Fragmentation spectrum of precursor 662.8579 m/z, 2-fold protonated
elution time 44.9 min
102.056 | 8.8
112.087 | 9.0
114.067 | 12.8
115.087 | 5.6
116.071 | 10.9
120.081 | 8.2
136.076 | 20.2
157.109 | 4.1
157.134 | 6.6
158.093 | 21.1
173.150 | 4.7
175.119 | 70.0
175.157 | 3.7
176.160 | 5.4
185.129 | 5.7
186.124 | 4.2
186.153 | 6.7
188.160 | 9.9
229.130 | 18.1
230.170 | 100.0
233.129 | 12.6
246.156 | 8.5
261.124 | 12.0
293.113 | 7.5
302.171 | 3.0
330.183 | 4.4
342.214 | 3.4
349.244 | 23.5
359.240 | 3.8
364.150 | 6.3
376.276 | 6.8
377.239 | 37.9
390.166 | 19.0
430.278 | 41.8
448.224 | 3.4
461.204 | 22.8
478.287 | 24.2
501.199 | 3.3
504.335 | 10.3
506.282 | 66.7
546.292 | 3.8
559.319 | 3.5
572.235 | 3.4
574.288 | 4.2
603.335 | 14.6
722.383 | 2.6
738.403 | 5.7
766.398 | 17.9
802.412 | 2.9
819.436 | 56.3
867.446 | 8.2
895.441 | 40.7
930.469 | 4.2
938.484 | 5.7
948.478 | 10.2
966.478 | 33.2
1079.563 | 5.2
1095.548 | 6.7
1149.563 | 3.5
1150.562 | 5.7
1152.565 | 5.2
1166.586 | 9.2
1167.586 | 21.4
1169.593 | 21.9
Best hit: (tmt)-FEPYEAIAR
Match confidence: near certain, 99%
PTMs: a TMT 6/10/11-plex tag on the N-terminus
Chemical formula: C59[13C]4H94N13[15N]O17
Precursor mass error: -1.0 ppm
Protein match: von Willebrand factor A domain-containing protein 7 (Vwa7, Q9JHA8)
Residues: 466-474
Measured neutral mass: 1323.701 Da
Order not fixed by the main ion series: none
Fragment matches:
102.056 | 8.8 <Imm-E>
112.087 | 9.0 <Imm-R-NH3>
114.067 | 12.8 <n/a>
115.087 | 5.6 <n/a>
116.071 | 10.9 <n/a>
120.081 | 8.2 <Imm-F>
136.076 | 20.2 <Imm-Y>
157.109 | 4.1 <y1-H2O>
157.134 | 6.6 <int. AI-CO>
158.093 | 21.1 <y1-NH3>
173.150 | 4.7 <n/a>
175.119 | 70.0 <y1>
175.157 | 3.7 <n/a>
176.160 | 5.4 <n/a>
185.129 | 5.7 <int. AI>
186.124 | 4.2 <n/a>
186.153 | 6.7 <n/a>
188.160 | 9.9 <n/a>
229.130 | 18.1 <y2-NH3>
230.170 | 100.0 <whole tag>
233.129 | 12.6 <int. PY-CO>
246.156 | 8.5 <y2>
261.124 | 12.0 <int. PY>
293.113 | 7.5 <int. YE>
302.171 | 3.0 <n/a>
330.183 | 4.4 <n/a>
342.214 | 3.4 <y3-NH3>
349.244 | 23.5 <a1>
359.240 | 3.8 <y3>
364.150 | 6.3 <int. YEA>
376.276 | 6.8 <n/a>
377.239 | 37.9 <b1>
390.166 | 19.0 <int. EPY>
430.278 | 41.8 <y4>
448.224 | 3.4 <n/a>
461.204 | 22.8 <int. PYEA>
478.287 | 24.2 <a2>
501.199 | 3.3 <n/a>
504.335 | 10.3 <n/a>
506.282 | 66.7 <b2>
546.292 | 3.8 <n/a>
559.319 | 3.5 <y5>
572.235 | 3.4 <n/a>
574.288 | 4.2 <int. PYEAI>
603.335 | 14.6 <b3>
722.383 | 2.6 <y6>
738.403 | 5.7 <a4>
766.398 | 17.9 <b4>
802.412 | 2.9 <y7-NH3>
819.436 | 56.3 <y7>
867.446 | 8.2 <a5>
895.441 | 40.7 <b5>
930.469 | 4.2 <y8-H2O>
938.484 | 5.7 <a6>
948.478 | 10.2 <y8>
966.478 | 33.2 <b6>
1079.563 | 5.2 <b7>
1095.548 | 6.7 <n/a>
1149.563 | 3.5 <n/a>
1150.562 | 5.7 <n/a>
1152.565 | 5.2 <n/a>
1166.586 | 9.2 <n/a>
1167.586 | 21.4 <n/a>
1169.593 | 21.9 <n/a>

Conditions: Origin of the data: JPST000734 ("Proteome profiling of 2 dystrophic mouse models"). This one is from Mus musculus. The sample: strain: C57BL/6 background; material: tibialis anterior muscle; health: mixed: healthy and Duchenne muscular dystrophy models; time: 16 weeks of age; multiplexed genotypes: wild type, mdx, mdx52 (3 mice each); fraction: IEF fraction 52. Enzyme used for proteolysis: trypsin. Measured on Q Exactive (HCD).